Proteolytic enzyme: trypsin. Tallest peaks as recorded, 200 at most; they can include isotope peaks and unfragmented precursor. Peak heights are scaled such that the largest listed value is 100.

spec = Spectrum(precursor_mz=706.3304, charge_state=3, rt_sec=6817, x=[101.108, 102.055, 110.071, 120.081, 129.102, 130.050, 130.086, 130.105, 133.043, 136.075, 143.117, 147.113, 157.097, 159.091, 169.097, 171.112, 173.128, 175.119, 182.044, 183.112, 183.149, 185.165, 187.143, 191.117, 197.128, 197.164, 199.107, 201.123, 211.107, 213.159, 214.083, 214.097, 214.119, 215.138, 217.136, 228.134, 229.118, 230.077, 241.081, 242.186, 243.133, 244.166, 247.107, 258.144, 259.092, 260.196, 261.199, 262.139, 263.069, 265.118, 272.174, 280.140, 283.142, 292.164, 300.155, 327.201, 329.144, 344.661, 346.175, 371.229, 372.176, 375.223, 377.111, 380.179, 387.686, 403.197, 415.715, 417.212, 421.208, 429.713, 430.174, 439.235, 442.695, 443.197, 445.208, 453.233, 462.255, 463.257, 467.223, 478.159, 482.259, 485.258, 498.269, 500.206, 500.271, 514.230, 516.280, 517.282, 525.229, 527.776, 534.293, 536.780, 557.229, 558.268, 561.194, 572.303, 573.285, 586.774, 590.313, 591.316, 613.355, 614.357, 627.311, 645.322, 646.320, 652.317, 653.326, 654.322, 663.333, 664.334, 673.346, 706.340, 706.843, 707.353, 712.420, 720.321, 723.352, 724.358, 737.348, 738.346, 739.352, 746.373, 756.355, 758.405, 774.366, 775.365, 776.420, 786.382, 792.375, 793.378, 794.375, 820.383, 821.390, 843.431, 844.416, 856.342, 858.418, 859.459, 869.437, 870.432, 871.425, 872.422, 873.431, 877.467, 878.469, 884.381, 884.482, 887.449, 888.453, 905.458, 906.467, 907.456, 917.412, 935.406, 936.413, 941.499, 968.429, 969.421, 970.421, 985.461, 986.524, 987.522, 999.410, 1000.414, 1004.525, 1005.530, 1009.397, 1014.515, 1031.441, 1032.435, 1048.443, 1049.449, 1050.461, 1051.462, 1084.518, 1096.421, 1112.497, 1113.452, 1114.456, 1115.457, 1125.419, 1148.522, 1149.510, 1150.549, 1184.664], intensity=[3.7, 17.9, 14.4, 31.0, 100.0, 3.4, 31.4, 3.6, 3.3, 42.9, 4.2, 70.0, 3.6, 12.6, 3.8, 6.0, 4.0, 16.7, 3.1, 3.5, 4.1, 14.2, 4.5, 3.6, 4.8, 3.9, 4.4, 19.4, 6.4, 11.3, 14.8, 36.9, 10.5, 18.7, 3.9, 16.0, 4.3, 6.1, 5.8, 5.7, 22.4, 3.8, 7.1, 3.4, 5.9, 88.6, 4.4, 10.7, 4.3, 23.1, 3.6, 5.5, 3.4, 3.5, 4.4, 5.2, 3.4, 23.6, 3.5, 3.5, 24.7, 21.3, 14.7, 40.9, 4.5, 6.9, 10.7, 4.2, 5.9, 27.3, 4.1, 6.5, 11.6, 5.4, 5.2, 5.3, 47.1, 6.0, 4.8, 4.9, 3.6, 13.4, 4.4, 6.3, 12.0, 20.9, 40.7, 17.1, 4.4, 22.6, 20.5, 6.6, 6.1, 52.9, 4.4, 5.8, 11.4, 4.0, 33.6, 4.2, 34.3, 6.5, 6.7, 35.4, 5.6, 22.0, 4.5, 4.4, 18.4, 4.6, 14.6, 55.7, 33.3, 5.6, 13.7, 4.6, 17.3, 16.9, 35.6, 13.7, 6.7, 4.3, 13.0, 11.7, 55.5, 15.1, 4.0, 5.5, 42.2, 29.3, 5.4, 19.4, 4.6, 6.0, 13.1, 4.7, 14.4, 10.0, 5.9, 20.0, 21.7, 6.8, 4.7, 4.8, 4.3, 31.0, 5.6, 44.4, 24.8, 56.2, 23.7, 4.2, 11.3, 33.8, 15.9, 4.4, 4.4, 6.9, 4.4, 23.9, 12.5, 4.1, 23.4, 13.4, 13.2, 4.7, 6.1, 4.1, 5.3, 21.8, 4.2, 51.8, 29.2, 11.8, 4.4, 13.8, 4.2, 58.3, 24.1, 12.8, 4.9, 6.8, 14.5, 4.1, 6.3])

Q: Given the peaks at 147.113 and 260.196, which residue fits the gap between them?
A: The distance between the peaks is 113.083, which fits the residue mass of leucine or isoleucine (L/I), 113.084.

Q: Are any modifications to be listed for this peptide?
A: Yes, it bears oxidation on M11 and oxidation on M12.

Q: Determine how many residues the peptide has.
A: Its length is 17 residues.

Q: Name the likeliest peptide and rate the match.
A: EYKLEELVNDM[Oxidation]M[Oxidation]QSDLK (0.99)

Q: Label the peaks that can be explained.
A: [(101.108, "imm. K"), (102.055, "a(1)"), (129.102, "y(1)-H2O"), (130.086, "y(1)-NH3"), (130.105, "y(1)-H2O 13C"), (136.075, "imm. Y"), (147.113, "y(1)"), (185.165, "LV-CO internal"), (201.123, "DL-CO internal"), (211.107, "b(3)++"), (213.159, "LV internal"), (214.119, "VN internal"), (215.138, "LE-CO internal"), (229.118, "DL internal"), (230.077, "ND internal"), (241.081, "EE-H2O internal"), (242.186, "y(2)-H2O"), (243.133, "LE internal"), (259.092, "EE internal"), (260.196, "y(2)"), (261.199, "y(2) 13C"), (263.069, "DM[Oxidation] internal"), (265.118, "a(2)"), (292.164, "YK internal"), (327.201, "LVN internal"), (329.144, "VND internal"), (371.229, "KLE internal"), (372.176, "LEE internal"), (375.223, "y(3)"), (377.111, "NDM[Oxidation] internal"), (387.686, "b(6)-H2O++"), (403.197, "b(3)-H2O"), (421.208, "b(3)"), (442.695, "y(7)++"), (443.197, "y(7)++ 13C"), (453.233, "b(7)++"), (462.255, "y(4)"), (463.257, "y(4) 13C"), (478.159, "M[Oxidation]QSD internal"), (485.258, "LEEL internal"), (500.206, "y(8)++"), (500.271, "KLEE internal"), (516.280, "b(4)-H2O"), (517.282, "b(4)-H2O 13C"), (525.229, "y(9)-CH4SO++"), (534.293, "b(4)"), (557.229, "y(9)++"), (572.303, "y(5)-H2O"), (573.285, "y(5)-NH3"), (590.313, "y(5)"), (591.316, "y(5) 13C"), (645.322, "b(5)-H2O"), (646.320, "b(5)-H2O 13C"), (663.333, "b(5)"), (664.334, "b(5) 13C"), (673.346, "y(6)-CH4SO"), (720.321, "y(6)-NH3"), (737.348, "y(6)"), (738.346, "y(6) 13C"), (739.352, "y(6) 13C2"), (774.366, "b(6)-H2O"), (775.365, "b(6)-H2O 13C"), (792.375, "b(6)"), (793.378, "b(6) 13C"), (794.375, "b(6) 13C2"), (820.383, "y(7)-CH4SO"), (821.390, "y(7)-CH4SO 13C"), (877.467, "a(7)"), (878.469, "a(7) 13C"), (884.381, "y(7)"), (887.449, "b(7)-H2O"), (888.453, "b(7)-H2O 13C"), (905.458, "b(7)"), (906.467, "b(7) 13C"), (935.406, "y(8)-CH4SO"), (936.413, "y(8)-CH4SO 13C"), (985.461, "y(16)-H2O++"), (986.524, "b(8)-H2O"), (987.522, "b(8)-H2O 13C"), (999.410, "y(8)"), (1000.414, "y(8) 13C"), (1004.525, "b(8)"), (1005.530, "b(8) 13C"), (1049.449, "y(9)-CH4SO"), (1050.461, "y(9)-CH4SO 13C"), (1051.462, "y(9)-CH4SO 13C2"), (1096.421, "y(9)-NH3"), (1113.452, "y(9)"), (1114.456, "y(9) 13C"), (1115.457, "y(9) 13C2"), (1148.522, "y(10)-CH4SO")]

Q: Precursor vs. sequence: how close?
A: Against the calculated m/z of 706.3308, the error is -0.5 ppm.

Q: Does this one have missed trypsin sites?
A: Missed cleavage count: 1; located after K3.

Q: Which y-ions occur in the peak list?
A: y1, y2, y3, y4, y5, y6, y7, y8 and y9.